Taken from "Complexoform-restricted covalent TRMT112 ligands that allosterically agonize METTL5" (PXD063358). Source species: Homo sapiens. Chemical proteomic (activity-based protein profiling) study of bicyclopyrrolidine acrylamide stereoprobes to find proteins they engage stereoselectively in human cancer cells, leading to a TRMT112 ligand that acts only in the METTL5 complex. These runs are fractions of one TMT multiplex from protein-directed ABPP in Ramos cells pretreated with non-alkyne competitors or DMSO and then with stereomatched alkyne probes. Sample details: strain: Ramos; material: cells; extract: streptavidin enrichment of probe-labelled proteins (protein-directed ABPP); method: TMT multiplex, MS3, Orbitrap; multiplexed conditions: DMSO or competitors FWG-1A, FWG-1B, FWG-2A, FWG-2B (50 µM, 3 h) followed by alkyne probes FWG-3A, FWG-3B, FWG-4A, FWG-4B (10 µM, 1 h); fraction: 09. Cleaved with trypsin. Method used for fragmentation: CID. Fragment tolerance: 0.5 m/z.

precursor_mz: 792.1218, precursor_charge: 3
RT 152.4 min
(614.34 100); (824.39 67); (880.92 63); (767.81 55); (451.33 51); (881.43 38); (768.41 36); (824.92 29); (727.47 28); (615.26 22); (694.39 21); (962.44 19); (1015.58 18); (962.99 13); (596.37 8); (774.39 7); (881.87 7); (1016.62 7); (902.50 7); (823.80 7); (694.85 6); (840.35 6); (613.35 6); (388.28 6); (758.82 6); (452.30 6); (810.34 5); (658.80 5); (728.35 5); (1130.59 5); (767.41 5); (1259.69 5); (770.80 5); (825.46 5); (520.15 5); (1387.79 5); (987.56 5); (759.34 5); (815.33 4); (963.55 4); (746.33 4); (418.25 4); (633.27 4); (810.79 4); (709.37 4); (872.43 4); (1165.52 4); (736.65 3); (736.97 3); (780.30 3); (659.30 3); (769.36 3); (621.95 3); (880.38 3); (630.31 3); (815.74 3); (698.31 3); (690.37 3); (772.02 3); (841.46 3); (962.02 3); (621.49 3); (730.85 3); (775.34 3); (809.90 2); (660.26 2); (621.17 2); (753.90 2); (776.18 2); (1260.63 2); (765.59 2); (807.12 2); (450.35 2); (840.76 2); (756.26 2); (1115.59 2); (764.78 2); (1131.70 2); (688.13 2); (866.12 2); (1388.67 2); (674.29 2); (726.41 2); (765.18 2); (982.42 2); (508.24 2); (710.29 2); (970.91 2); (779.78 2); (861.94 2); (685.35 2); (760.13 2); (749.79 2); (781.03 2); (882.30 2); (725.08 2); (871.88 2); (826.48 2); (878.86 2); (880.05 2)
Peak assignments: 614.34 [y2] | 824.39 [b13++] | 880.92 [b14++] | 767.81 [b12++] | 451.33 [y1] | 727.47 [y3] | 615.26 [y2 13C] | 694.39 [b11++] | 962.44 [b15++] | 1015.58 [b7] | 596.37 [y2-H2O] | 1016.62 [b7 13C] | 902.50 [b6] | 452.30 [y1 13C] | 658.80 [b10++] | 728.35 [y3 13C] | 1130.59 [b8] | 1259.69 [b9] | 1387.79 [b11] | 987.56 [y5] | 418.25 [b1] | 709.37 [y3-H2O] | 736.97 [y10++] | 630.31 [b9++] | 690.37 [b4] | 1260.63 [b9 13C] | 1115.59 [y7] | 1131.70 [b8 13C] | 1388.67 [b11 13C] | 710.29 [y3-H2O 13C]
First choice: [+304.2071]-LSANVLLDEGAM[+15.9949]LLYK[+304.2071]
Assignment confidence: 99%
Mods: a TMTpro tag on the N-terminus, oxidation on M12 and a TMTpro tag on K16
Elemental formula: C95[13C]14H182N20[15N]4O31S
Precursor error: -1.6 ppm
Intensity explained: 62%
Backbone bonds with an ion: 12 of 15
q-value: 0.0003
Protein: NACHT, LRR and PYD domains-containing protein 7 (NLRP7, Q8WX94)
Location: 796-811
Precursor neutral mass: 2373.344 Da
Order not fixed by the main ion series: S2-N4, V5-L6